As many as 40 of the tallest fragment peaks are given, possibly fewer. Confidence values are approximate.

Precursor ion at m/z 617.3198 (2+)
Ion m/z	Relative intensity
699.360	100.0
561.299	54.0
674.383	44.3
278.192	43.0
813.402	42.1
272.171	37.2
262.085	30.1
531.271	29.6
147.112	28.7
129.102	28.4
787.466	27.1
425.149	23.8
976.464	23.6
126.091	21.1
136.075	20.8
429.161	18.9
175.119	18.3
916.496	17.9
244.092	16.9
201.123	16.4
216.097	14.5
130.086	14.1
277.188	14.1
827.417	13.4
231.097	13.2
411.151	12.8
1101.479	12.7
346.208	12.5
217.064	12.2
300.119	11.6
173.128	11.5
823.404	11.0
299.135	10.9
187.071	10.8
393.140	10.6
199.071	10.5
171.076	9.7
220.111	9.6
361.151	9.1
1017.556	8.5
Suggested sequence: ESTELISQAQK
How sure: secure, 99%
Elemental formula: C51H88N14O21 | Calculated monoisotopic mass: 1232.6248 Da | Matched intensity: 30% | Bonds covered: 6 of 10 | Precursor neutral mass: 1232.625 Da | Residues the ladder does not order: E1-S2, T3-E4, S7-Q8, A9-Q10
Annotated peaks: y5 561.299 | y6 674.383 | y1 147.112 | y1-H2O 129.102 | y7 787.466 | b4-H2O 429.161 | y1-NH3 130.086 | y3 346.208 | b3-H2O 300.119 | b2-H2O 199.071 | y9 1017.556

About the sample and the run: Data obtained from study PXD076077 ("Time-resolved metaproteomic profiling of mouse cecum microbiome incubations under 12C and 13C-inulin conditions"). Proteolytic enzyme: trypsin. These are HCD spectra acquired on Orbitrap Fusion.